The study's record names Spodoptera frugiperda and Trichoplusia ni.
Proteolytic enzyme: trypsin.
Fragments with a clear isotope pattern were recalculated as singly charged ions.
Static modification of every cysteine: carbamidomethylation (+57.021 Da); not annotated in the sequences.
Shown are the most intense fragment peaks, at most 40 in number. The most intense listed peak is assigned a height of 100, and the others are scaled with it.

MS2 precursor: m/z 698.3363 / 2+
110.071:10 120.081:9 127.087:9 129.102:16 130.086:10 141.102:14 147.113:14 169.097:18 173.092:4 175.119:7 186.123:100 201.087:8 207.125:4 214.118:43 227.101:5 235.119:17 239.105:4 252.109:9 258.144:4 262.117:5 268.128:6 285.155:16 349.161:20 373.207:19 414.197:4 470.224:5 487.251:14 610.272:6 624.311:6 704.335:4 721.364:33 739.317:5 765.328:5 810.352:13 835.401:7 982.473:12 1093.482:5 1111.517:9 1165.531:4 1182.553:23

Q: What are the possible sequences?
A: NVAEFNPHNPEK
Match probability: 99%
Also possible: none close

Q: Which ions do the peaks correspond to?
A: 186.123 is a2 | 214.118 is b2 | 721.364 is y6 | 1182.553 is y10 | 349.161 is int(NPH) | 373.207 is y3 | 235.119 is int(PH) | 129.102 is y1-H2O | 285.155 is b3 | 147.113 is y1 | 487.251 is y4 | 982.473 is y8 | 110.071 is imm. H | 130.086 is y1-NH3 | 252.109 is int(HN) | 120.081 is imm. F | 1111.517 is y9 | 201.087 is int(AE) | 835.401 is y7 | 624.311 is y5 | 268.128 is b3-NH3 | 470.224 is y4-NH3 | 262.117 is int(FN) | 227.101 is int(PE) | 1165.531 is y10-NH3 | 207.125 is int(PH-CO) | 414.197 is b4 | 173.092 is int(AE-CO) | 704.335 is y6-NH3 | 258.144 is y2-H2O